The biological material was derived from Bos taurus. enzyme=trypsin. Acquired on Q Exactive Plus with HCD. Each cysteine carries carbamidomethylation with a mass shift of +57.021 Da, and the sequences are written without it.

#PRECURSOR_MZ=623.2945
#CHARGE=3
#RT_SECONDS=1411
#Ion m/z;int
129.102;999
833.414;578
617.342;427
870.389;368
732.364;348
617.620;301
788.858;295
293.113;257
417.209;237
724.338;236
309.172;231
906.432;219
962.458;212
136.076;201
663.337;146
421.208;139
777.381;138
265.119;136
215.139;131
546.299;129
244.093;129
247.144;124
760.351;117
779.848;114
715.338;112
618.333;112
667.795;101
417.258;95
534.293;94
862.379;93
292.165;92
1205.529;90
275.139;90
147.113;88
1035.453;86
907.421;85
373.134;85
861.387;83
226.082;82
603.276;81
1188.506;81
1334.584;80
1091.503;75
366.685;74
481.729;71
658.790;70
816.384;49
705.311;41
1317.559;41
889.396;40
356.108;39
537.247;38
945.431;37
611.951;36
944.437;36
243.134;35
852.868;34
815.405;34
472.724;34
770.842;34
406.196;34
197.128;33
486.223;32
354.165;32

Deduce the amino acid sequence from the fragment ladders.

Precursor (3+) at m/z 623.2945: neutral mass 1866.862 Da.

From the C-terminus, the y series, with water plus one proton (19.018) as its origin:
y1 147.113: +128.095 = K
y3 417.258: +270.145 = a gap that may be N + R (this step gives no order)
y4 546.299: +129.041 = E
y5 617.342: +71.043 = A
y6 732.364: +115.022 = D
y7 833.414: +101.050 = T
y8 962.458: +129.044 = E
y9 1091.503: +129.045 = E
y10 1205.529: +114.026 = N
y11 1334.584: +129.055 = E
The whole peptide (MH+) lies 533.28 above the last y ion, matching an unread stretch

b series, N-terminal end first, starting from the mass of a proton (1.007):
b2 292.165: +291.158 = a gap that may be K + Y (this step gives no order)
b3 421.208: +129.043 = E
b4 534.293: +113.085 = L/I
b5 663.337: +129.044 = E
b6 777.381: +114.044 = N
b7 906.432: +129.051 = E

So far the sequence reads <gap 291.158>ELENEETDAE<gap 270.145>K, with masses in place of the unread parts. Mass does not tell L from I, so L stands for either.

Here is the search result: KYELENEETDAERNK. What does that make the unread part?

291.158 = KY (calculated 291.158)
270.145 = RN (calculated 270.144)
The peptide's calculated mass is 1866.860 Da.

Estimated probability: 99%
Annotated peaks: 129.102 is y1-H2O+, 136.076 is Y immonium, 147.113 is y1+, 215.139 is int EL-CO, 226.082 is int EN-H2O, 243.134 is int EL, 244.093 is int EN, 265.119 is int YE-CO, 275.139 is b2-NH3+, 292.165 is b2+, 293.113 is int YE, 309.172 is y5++, 366.685 is y6++, 373.134 is int ENE, 406.196 is int YEL, 417.209 is y7++, 417.258 is y3+, 421.208 is b3+, 472.724 is y8-H2O++, 481.729 is y8++, 486.223 is int ELEN, 534.293 is b4+, 537.247 is y9-H2O++, 546.299 is y4+, 603.276 is y10++, 617.342 is y5+, 617.620 is parent-NH3+++, 658.790 is y11-H2O++, 663.337 is b5+, 667.795 is y11++, 715.338 is y6-NH3+, 724.338 is y12++, 732.364 is y6+, 760.351 is b6-NH3+, 777.381 is b6+, 779.848 is y13-H2O++, 788.858 is y13++, 815.405 is y7-H2O+, 816.384 is y7-NH3+, 833.414 is y7+, 852.868 is b14-NH3++, 861.387 is b14++, 870.389 is y14++, 889.396 is b7-NH3+, 906.432 is b7+, 944.437 is y8-H2O+, 945.431 is y8-NH3+, 962.458 is y8+, 1035.453 is b8+, 1091.503 is y9+, 1188.506 is y10-NH3+, 1205.529 is y10+, 1317.559 is y11-NH3+, 1334.584 is y11+